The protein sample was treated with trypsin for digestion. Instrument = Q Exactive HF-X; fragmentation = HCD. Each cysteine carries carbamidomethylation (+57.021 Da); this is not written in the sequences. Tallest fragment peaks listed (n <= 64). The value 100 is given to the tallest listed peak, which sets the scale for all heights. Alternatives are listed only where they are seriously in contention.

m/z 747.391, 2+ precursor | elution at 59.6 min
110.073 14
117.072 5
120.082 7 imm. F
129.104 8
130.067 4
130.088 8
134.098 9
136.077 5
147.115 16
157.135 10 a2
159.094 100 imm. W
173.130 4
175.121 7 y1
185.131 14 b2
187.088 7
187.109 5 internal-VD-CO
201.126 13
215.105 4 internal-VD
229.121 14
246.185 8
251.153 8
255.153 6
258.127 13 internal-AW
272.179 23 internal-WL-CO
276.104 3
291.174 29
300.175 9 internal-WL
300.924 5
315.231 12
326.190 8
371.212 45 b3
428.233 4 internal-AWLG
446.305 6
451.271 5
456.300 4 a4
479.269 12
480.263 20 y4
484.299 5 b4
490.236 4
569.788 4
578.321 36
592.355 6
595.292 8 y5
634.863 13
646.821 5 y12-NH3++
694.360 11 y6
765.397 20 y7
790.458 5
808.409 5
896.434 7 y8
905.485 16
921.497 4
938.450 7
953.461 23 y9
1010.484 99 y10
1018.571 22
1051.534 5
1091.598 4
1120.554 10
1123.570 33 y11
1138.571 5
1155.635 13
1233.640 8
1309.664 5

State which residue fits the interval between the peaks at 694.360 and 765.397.
Peak-to-peak difference 71.037; matches alanine (A), residue mass 71.037.

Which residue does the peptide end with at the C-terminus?
Arginine, R.

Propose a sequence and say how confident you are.
  IAWLGGMAVDSAFR [near certain]

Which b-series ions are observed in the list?
b2, b3 and b4.

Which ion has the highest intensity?
m/z 159.094 corresponds to imm. W, i.e. the immonium ion of tryptophan.